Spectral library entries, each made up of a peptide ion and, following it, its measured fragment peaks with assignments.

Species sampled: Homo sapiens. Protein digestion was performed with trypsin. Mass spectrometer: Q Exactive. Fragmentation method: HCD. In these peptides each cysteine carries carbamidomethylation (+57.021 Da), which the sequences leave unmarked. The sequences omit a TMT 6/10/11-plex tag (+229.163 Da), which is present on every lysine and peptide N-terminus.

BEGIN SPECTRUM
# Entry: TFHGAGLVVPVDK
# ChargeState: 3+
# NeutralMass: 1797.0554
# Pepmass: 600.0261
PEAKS
{120.081, 79} (imm(F))
{136.076, 39}
{158.092, 11}
{169.133, 94} (int VP-CO)
{175.119, 40}
{186.088, 10} (int GAG)
{197.129, 43} (int VP)
{230.170, 246} (intact tag)
{248.181, 108}
{293.184, 26}
{294.178, 47}
{308.176, 143} (b3++)
{317.201, 16}
{322.689, 21}
{328.681, 18}
{330.270, 10}
{331.219, 34} (b1+)
{336.185, 18}
{336.687, 272} (b4++)
{344.215, 83} (y4++)
{358.208, 85}
{365.238, 24}
{372.206, 186} (b5++)
{376.276, 349} (y1+)
{386.720, 11}
{391.712, 21} (b6-H2O++)
{400.215, 27}
{400.716, 999} (b6++)
{443.261, 269}
{450.291, 20} (a2+)
{457.258, 178} (b7++)
{473.293, 17} (y2-H2O+)
{475.343, 29}
{478.286, 118} (b2+)
{491.245, 26}
{491.303, 197} (y2+)
{492.796, 28}
{506.791, 37} (b8++)
{541.323, 17}
{587.349, 11} (a3+)
{590.372, 100} (y3+)
{602.359, 19}
{605.846, 43}
{615.346, 67} (b3+)
{662.386, 18}
{669.412, 17} (y4-H2O+)
{672.370, 19} (b4+)
{687.424, 405} (y4+)
{715.410, 11} (a5+)
{743.403, 22} (b5+)
{774.410, 23}
{775.414, 31}
{786.493, 56} (y5+)
{800.426, 77} (b6+)
{885.510, 38} (a7+)
{913.509, 83} (b7+)
{1012.579, 31} (b8+)
END SPECTRUM
Confidence in the match: very high, 99%

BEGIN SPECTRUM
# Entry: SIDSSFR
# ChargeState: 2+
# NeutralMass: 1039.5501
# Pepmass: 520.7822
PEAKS
{120.081, 613} (imm(F))
{136.076, 91}
{149.045, 69}
{158.092, 247} (y1-NH3+)
{167.055, 311}
{168.054, 70}
{173.150, 79}
{175.119, 668} (y1+)
{176.160, 58}
{186.153, 77}
{188.160, 126}
{190.098, 143}
{207.113, 83}
{223.063, 83}
{225.043, 103}
{230.170, 852} (intact tag)
{239.095, 94}
{248.181, 244}
{281.050, 60}
{287.191, 68}
{289.208, 100} (a1+)
{299.062, 743}
{301.058, 386}
{305.161, 207} (y2-NH3+)
{317.202, 256} (b1+)
{322.188, 71} (y2+)
{343.254, 84}
{344.976, 142}
{345.977, 144}
{346.973, 160}
{359.028, 62}
{361.026, 67}
{363.234, 205}
{376.276, 307}
{391.241, 136}
{392.193, 60} (y3-NH3+)
{402.292, 90} (a2+)
{428.935, 72}
{430.287, 159} (b2+)
{437.773, 183}
{457.299, 92}
{474.324, 64}
{478.242, 85} (y4-H2O+)
{496.251, 999} (y4+)
{511.774, 70} (precursor-H2O++)
{529.281, 102}
{545.313, 762} (b3+)
{585.355, 123}
{611.278, 82} (y5+)
{614.333, 101} (b4-H2O+)
{632.345, 306} (b4+)
{691.381, 202} (a5+)
{701.367, 218} (b5-H2O+)
{707.378, 68}
{719.377, 398} (b5+)
{724.365, 82} (y6+)
{811.395, 125}
{838.451, 97}
{865.412, 91}
{866.399, 95}
{868.417, 67}
{882.432, 178}
{883.430, 604}
{885.438, 230}
END SPECTRUM
Confidence in the match: very high, 98%

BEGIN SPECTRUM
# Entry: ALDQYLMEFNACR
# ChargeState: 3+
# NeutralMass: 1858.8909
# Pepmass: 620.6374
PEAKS
{120.081, 161} (imm(F))
{133.043, 36} (imm(C(cam)))
{136.076, 657} (imm(Y))
{158.092, 63} (y1-NH3+)
{169.134, 70}
{173.129, 30}
{175.119, 154} (y1+)
{188.074, 41}
{217.137, 39}
{230.170, 314} (intact tag)
{231.113, 50}
{232.075, 30} (int AC)
{233.095, 62} (int ME-CO)
{248.181, 203}
{249.123, 30}
{249.160, 26}
{259.108, 29}
{261.090, 103} (int ME)
{262.119, 47} (int FN)
{273.212, 60} (a1+)
{301.207, 158} (b1+)
{318.123, 122} (y2-NH3+)
{333.156, 46} (int FNA)
{335.150, 43} (y2+)
{343.254, 28}
{373.151, 60}
{376.276, 269}
{386.296, 32} (a2+)
{389.160, 49} (y3-NH3+)
{406.187, 92} (y3+)
{414.292, 157} (b2+)
{431.318, 27}
{444.188, 30}
{489.360, 169}
{503.203, 76} (y4-NH3+)
{520.230, 140} (y4+)
{521.259, 42}
{528.313, 29}
{529.319, 813} (b3+)
{546.345, 215}
{560.397, 131}
{596.848, 214}
{629.383, 161} (a4+)
{632.367, 246}
{646.363, 182}
{650.272, 42} (y5-NH3+)
{656.375, 43}
{657.377, 999} (b4+)
{667.299, 321} (y5+)
{700.383, 153}
{713.440, 42}
{751.433, 42}
{765.362, 96}
{778.330, 41} (y6-H2O+)
{779.323, 30}
{792.446, 216} (a5+)
{796.341, 273} (y6+)
{820.441, 500} (b5+)
{878.446, 31}
{905.530, 27} (a6+)
{925.495, 42}
{927.382, 358} (y7+)
{933.526, 116} (b6+)
{1040.465, 85} (y8+)
END SPECTRUM
Confidence in the match: very high, 99%

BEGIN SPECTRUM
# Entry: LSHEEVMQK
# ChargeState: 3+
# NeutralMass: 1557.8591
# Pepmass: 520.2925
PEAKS
{120.081, 42}
{136.076, 39}
{149.045, 56}
{155.118, 34}
{167.055, 206}
{168.054, 60}
{173.149, 33}
{175.119, 62}
{183.113, 45}
{225.098, 33} (int SH)
{230.170, 552} (intact tag)
{231.097, 33} (int EE-CO)
{239.094, 46}
{241.082, 57} (int EE-H2O)
{243.665, 56}
{244.157, 35} (y2-NH3++)
{248.180, 165}
{259.092, 100} (int EE)
{261.173, 89}
{269.677, 40}
{270.178, 807}
{275.171, 82} (b3-H2O++)
{281.051, 38}
{282.050, 35}
{284.176, 776} (b3++)
{299.062, 462}
{300.062, 517}
{315.259, 73} (a1+)
{334.700, 237}
{339.692, 39} (b4-H2O++)
{343.254, 212} (b1+)
{344.976, 96}
{345.976, 162}
{348.697, 869} (b4++)
{360.029, 72}
{376.276, 650} (y1+)
{390.217, 73}
{399.221, 220}
{402.292, 51} (a2+)
{404.212, 51} (b5-H2O++)
{412.275, 83} (b2-H2O+)
{412.717, 33}
{413.218, 999} (b5++)
{416.036, 66}
{430.286, 557} (b2+)
{439.749, 69}
{448.755, 63}
{453.748, 34} (b6-H2O++)
{462.752, 130} (b6++)
{486.325, 62} (y2-H2O+)
{487.307, 224} (y2-NH3+)
{489.809, 35}
{504.334, 530} (y2+)
{539.350, 195} (a3+)
{549.335, 70} (b3-H2O+)
{567.345, 521} (b3+)
{635.375, 581} (y3+)
{660.377, 38}
{668.390, 30} (a4+)
{696.388, 140} (b4+)
{734.443, 176} (y4+)
{797.434, 52} (a5+)
{825.430, 172} (b5+)
{863.485, 75} (y5+)
END SPECTRUM
Confidence in the match: very high, 99%

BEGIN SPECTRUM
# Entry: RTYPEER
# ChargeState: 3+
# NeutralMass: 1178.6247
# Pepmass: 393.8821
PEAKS
{136.076, 999} (imm(Y))
{149.024, 402}
{150.027, 454}
{151.028, 178}
{158.092, 93} (y1-NH3+)
{175.119, 723} (y1+)
{193.639, 155} (b1++)
{199.108, 67} (int PE-CO)
{200.642, 329}
{208.153, 92}
{227.103, 182} (int PE)
{230.167, 479}
{244.163, 80} (b2++)
{247.197, 68}
{248.180, 285}
{252.098, 40}
{265.632, 173} (y4++)
{265.833, 40}
{269.125, 59}
{286.153, 43} (y2-H2O+)
{287.134, 92} (y2-NH3+)
{289.685, 41}
{303.680, 68}
{304.162, 672} (y2+)
{311.697, 167}
{325.194, 44}
{325.695, 252} (b3++)
{344.251, 188}
{348.267, 42}
{348.891, 61}
{356.145, 60} (int PEE)
{369.245, 280}
{369.730, 38}
{372.887, 70}
{374.221, 92} (b4++)
{376.276, 151}
{415.192, 61} (y3-H2O+)
{424.244, 39}
{424.745, 335}
{426.267, 52}
{427.268, 58}
{433.205, 386} (y3+)
{438.743, 166} (b5++)
{439.244, 170} (b5++ isotope)
{442.297, 291}
{447.746, 70}
{452.281, 57}
{456.257, 155}
{470.292, 586} (b2-NH3+)
{482.742, 40}
{489.268, 40}
{489.769, 69}
{503.264, 62} (b6++)
{504.248, 51}
{512.268, 183}
{513.230, 65} (y4-NH3+)
{513.263, 74}
{530.257, 995} (y4+)
{544.772, 38}
{589.334, 64}
{605.360, 74}
{633.353, 313} (b3-NH3+)
{794.364, 143} (y6+)
{986.446, 54}
END SPECTRUM
Confidence in the match: very high, 99%